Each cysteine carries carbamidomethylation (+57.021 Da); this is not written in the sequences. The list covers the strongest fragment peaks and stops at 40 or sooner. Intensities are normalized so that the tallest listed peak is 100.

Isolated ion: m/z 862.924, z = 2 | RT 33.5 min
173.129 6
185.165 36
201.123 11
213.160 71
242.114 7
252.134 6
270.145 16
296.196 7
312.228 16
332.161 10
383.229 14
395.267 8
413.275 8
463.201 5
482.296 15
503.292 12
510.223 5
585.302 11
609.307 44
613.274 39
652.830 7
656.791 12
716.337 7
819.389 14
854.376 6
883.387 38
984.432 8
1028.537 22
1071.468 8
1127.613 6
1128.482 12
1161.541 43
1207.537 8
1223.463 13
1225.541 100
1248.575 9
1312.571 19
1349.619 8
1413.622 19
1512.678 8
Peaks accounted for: int(VT-CO) 173.129 | a2 185.165 | int(VT) 201.123 | b2 213.160 | int(SPG) 242.114 | b3 312.228 | b4-H2O 395.267 | b4 413.275 | b5-H2O 482.296 | y4 510.223 | y11++ 613.274 | y12++ 656.791 | y7-CH4SO 819.389 | y7 883.387 | y8 984.432 | y9 1071.468 | y10 1128.482 | y11-CH4SO 1161.541 | y11-H2O 1207.537 | y11 1225.541 | y12-CH4SO 1248.575 | y12 1312.571 | y13-CH4SO 1349.619 | y13 1413.622 | y14 1512.678
Peptide call: VIVTSPGSTPFEEM[+15.9949]SK (0.99)
Molecular formula: C75H121N17O27S
Monoisotopic mass: 1723.8339 Da
Share of listed intensity explained: 74%
Backbone bonds with an ion: 9 of 15
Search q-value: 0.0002
Precursor neutral mass: 1723.833 Da

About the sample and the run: The proteins underwent trypsin digestion. Fragmentation | HCD.